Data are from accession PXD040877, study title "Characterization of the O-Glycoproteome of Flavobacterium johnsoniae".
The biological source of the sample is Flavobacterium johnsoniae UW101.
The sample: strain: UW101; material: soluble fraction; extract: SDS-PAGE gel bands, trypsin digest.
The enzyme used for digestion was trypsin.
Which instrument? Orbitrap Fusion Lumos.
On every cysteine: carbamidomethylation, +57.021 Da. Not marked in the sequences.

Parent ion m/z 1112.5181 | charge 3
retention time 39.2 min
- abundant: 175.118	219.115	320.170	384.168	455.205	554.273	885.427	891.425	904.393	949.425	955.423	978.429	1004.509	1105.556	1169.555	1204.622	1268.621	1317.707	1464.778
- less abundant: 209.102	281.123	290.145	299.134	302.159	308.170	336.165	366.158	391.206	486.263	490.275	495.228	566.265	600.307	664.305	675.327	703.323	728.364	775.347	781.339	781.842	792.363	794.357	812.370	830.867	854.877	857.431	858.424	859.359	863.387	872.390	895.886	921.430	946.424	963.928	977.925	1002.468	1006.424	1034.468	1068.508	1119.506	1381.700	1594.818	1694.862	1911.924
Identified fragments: y1 (175.118), a2 (219.115), y2 (290.145), int. PGGS (299.134), int. VHA (308.170), b3-CH4SO (320.170), b3-H2O (366.158), b3 (384.168), b4-CH4SO (391.206), b4 (455.205), y4-CH4SO (486.263), b5-CH4SO (490.275), b5 (554.273), y5-CH4SO (600.307), y5 (664.305), y6-CH4SO (728.364), y6 (792.363), b8-H2O (794.357), b8 (812.370), b17-H2O++ (830.867), b9-CH4SO (885.427), y7-CH4SO (891.425), b18-NH3++ (895.886), b18++ (904.393), a9 (921.430), b9 (949.425), y7 (955.423), b19++ (977.925), b19++ iso1 (978.429), y8-CH4SO (1004.509), b20++ (1034.468), y8 (1068.508), y9-CH4SO (1105.556), y9 (1169.555), y10-CH4SO (1204.622), y10 (1268.621), y11-CH4SO (1317.707), y11 (1381.700), y12-CH4SO (1464.778), y14-CH4SO (1694.862), y16-CH4SO (1911.924)
Candidate peptides:
1. M(ox)VHAVNSGHPGGSLGCTEFLVTLYQNIM(ox)DR (0.99)
Formula: C142H223N41O46S3 | Calculated mass: 3334.5533 Da | Share of listed intensity explained: 79% | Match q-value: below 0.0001 | Protein match: Transketolase domain protein (Fjoh_0048, A5FNX7) | Residues: 22-51 | Protein's organism: Flavobacterium johnsoniae | Residues the ladder does not order: M1-H3, N6-G8, P10-E18, N26-M28